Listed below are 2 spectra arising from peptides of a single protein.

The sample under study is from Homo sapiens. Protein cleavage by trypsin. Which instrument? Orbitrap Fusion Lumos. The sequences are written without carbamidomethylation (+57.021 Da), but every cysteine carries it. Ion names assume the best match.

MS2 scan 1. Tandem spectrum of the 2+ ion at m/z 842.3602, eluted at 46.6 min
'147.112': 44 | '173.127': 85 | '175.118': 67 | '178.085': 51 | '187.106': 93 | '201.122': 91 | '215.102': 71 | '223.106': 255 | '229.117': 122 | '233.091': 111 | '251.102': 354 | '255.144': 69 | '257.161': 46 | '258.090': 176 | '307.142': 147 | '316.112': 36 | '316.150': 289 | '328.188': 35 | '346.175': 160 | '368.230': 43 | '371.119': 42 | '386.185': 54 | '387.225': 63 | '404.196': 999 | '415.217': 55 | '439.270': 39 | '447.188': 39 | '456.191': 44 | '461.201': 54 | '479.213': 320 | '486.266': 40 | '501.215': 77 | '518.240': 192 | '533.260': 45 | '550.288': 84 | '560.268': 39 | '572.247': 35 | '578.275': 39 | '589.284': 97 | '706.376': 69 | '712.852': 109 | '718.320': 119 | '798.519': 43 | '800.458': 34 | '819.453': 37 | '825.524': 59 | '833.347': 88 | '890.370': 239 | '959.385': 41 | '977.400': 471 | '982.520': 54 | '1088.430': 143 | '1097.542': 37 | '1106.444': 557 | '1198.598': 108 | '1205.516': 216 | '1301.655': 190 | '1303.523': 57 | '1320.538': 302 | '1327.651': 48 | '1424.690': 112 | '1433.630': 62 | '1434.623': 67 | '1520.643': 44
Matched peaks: y3+ = 404.196, y10+ = 1106.444, y9+ = 977.400, b2+ = 251.102, b4+ = 479.213, y12+ = 1320.538, int SLD = 316.150, a2+ = 223.106, y8+ = 890.370, y11+ = 1205.516, y4+ = 518.240, int PC = 258.090, b3-H2O+ = 346.175, y2+ = 307.142, y10-H2O+ = 1088.430, int LD = 229.117, y6+ = 718.320, b2-H2O+ = 233.091, y5+ = 589.284, int DV-CO = 187.106, int SL = 201.122, y7+ = 833.347, int SL-CO = 173.127, a5+ = 550.288, y4-NH3+ = 501.215, int DV = 215.102, y13+ 13C = 1434.623, y13+ = 1433.630, y12-NH3+ = 1303.523, int SLDV = 415.217, y3-H2O+ = 386.185, b4-H2O+ = 461.201, y1+ = 147.112, y14+ = 1520.643, y9-H2O+ = 959.385, b5-H2O+ = 560.268, b5+ = 578.275, int DEA = 316.112, int LDV = 328.188, y5-NH3+ = 572.247
Likeliest peptide: YSLDVESGDEANPCK (0.99)

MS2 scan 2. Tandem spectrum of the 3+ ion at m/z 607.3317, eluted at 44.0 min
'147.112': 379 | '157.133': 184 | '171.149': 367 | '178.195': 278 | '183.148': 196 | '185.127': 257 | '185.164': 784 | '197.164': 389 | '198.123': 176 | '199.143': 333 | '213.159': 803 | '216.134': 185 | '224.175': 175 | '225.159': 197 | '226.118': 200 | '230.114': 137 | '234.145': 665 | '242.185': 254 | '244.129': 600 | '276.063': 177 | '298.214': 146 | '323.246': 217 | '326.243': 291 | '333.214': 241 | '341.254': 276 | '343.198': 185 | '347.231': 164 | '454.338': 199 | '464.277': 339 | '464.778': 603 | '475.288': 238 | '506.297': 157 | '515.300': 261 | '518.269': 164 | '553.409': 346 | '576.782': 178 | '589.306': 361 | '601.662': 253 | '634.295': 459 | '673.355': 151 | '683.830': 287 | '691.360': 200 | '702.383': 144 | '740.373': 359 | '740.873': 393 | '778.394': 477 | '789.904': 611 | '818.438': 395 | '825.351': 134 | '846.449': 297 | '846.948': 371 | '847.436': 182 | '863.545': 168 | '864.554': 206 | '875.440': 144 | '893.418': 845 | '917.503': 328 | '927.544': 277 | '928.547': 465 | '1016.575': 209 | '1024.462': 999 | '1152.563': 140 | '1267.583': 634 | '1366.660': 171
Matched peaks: y9+ = 1024.462, y8+ = 893.418, int LV = 213.159, int LV-CO = 185.164, y2+ = 234.145, y11+ = 1267.583, y14++ = 789.904, int DK = 244.129, y7+ = 778.394, y11++ = 634.295, y13++ 13C = 740.873, y1+ = 147.112, y15++ 13C = 846.948, y13++ = 740.373, b5+ = 553.409, y15++ = 846.449, int LVL = 326.243, y12++ = 683.830, b3+ = 341.254, b2+ = 242.185, p-NH3+++ = 601.662, y4+ = 475.288, b3-H2O+ = 323.246, y6+ = 691.360, b4+ = 454.338, b2-NH3+ = 225.159, int VDK = 343.198, y2-H2O+ = 216.134, y10++ = 576.782, b2-H2O+ = 224.175, y12+ = 1366.660, y3+ = 347.231, b12++ = 673.355, y10+ = 1152.563
Likeliest peptide: KLVLVDKMDSTDQISK (0.99)

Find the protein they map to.
Interphotoreceptor matrix proteoglycan 2 (IMPG2, Q9BZV3).

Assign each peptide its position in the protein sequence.
KLVLVDKMDSTDQISK (648-663), YSLDVESGDEANPCK (1001-1015).

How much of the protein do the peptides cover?
31 of 1241 residues covered (2%).